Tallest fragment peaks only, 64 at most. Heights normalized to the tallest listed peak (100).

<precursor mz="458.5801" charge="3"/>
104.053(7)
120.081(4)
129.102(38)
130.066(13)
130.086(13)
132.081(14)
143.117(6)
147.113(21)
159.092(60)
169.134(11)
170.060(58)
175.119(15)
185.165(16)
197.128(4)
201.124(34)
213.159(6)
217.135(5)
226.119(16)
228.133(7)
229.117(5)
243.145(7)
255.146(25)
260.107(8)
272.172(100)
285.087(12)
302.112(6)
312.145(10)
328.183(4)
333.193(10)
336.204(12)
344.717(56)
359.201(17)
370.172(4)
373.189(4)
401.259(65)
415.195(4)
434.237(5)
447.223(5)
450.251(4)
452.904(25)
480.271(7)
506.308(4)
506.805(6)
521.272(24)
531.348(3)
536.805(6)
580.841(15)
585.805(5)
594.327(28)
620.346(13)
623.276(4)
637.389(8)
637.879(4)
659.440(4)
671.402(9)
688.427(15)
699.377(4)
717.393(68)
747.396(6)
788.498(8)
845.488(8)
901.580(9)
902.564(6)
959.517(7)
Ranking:
1. WDLNKPVSTWK (0.99)
PTMs: none
Molecular formula: C65H96N16O17
Monoisotopic mass: 1372.7139 Da
Share of listed intensity explained: 37%
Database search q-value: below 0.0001
From protein: Disease resistance R13L4/SHOC-2-like LRR domain-containing protein (Celly_0752, F0RCA7)
Location: 48-58
Organism: Cellulophaga lytica
Precursor neutral mass: 1372.718 Da
Order taken from the database: none
Fragment assignments: 717.393 y6, 159.092 immonium W, 129.102 y1-H2O, 594.327 y10++, 452.904 p-NH3+++, 521.272 y4, 147.113 y1, 359.201 y6++, 130.086 y1-NH3, 620.346 y5, 333.193 y2, 845.488 y7, 480.271 y8++, 959.517 y8, 536.805 y9++, 302.112 b2, 434.237 y3, 585.805 y10-NH3++, 699.377 y6-H2O, 415.195 b3

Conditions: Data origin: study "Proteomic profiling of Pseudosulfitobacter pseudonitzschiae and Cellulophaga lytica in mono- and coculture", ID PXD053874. Species in the dataset: Cellulophaga lytica and Pseudosulfitobacter pseudonitzschiae. The sample: material: cells from agar colonies; medium: RMAR agar (1.2% agar). The proteins had been digested by trypsin. Tandem mass spectra were obtained on Orbitrap Exploris 480 by means of HCD fragmentation.